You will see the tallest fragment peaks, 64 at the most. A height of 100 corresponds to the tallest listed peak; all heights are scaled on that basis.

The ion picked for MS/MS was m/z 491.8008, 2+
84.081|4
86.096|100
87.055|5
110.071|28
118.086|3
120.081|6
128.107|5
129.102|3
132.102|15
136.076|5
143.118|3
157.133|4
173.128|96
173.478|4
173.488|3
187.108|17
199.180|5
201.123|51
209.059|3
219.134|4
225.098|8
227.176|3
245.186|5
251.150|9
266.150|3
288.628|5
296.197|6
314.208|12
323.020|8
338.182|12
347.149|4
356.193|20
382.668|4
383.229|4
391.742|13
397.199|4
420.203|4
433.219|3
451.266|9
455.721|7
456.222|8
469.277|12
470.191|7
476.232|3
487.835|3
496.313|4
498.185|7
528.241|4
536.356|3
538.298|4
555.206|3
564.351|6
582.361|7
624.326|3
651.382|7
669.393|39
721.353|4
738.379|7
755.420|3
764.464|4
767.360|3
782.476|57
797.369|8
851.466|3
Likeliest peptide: SIIVTLHIS (highly likely, 85%); or none of these (less likely, 15%)
Modifications: none | Calculated monoisotopic mass: 981.5859 Da | Intensity explained: 69% | Observed mass: 981.587 Da | Order not shown by the fragments: S1-I2, V4-T5, I8-S9
Assigned peaks: 86.096 immonium L/I, 173.128 a2, 782.476 y7, 201.123 b2, 669.393 y6, 110.071 immonium H, 356.193 y3, 391.742 y7^2, 314.208 b3, 469.277 y4, 338.182 y3-H2O, 451.266 y4-H2O, 251.150 internal LH, 651.382 y6-H2O, 296.197 b3-H2O, 199.180 internal II-CO, 764.464 b7, 219.134 y2, 496.313 b5-H2O, 227.176 internal II

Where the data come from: Source organism: Homo sapiens. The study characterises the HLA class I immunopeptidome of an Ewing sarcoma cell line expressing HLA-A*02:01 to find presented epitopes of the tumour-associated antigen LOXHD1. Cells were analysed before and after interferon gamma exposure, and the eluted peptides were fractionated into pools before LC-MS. Experimental condition: run type: fraction series; strain: SK-N-MC expressing HLA-A*02:01; material: cells; health: Ewing sarcoma; treatment: interferon gamma; dose: 100 IU/mL; time: 24 h; extract: HLA class I peptides (bb7.2 immunoprecipitation); fraction: 8. Protease: none. Spectra were acquired by HCD fragmentation; the instrument was Orbitrap Fusion.